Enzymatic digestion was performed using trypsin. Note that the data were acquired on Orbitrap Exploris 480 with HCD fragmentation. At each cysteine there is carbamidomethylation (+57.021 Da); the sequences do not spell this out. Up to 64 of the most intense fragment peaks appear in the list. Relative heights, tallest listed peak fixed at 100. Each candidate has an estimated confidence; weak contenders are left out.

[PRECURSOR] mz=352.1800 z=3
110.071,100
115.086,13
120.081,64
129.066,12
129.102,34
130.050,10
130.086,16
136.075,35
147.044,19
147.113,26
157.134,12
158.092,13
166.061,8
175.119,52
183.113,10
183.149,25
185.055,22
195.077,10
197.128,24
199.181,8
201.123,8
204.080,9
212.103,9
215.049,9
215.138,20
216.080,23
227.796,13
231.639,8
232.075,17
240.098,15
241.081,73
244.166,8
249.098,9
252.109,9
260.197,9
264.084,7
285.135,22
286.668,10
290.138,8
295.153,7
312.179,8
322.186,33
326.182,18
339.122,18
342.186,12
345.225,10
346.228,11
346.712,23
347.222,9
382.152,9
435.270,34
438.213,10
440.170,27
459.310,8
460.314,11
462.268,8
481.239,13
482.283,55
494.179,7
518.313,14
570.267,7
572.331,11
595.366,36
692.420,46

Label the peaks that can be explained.
110.071 -> imm H; 158.092 -> y1-NH3; 175.119 -> y1; 204.080 -> a2; 232.075 -> b2; 295.153 -> y2-NH3; 312.179 -> y2; 342.186 -> int(MPL); 346.712 -> y6^2+; 482.283 -> y4; 595.366 -> y5; 692.420 -> y6

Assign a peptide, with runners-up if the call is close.
ACMPLGLHR
Match confidence: 0.99
Runners-up: none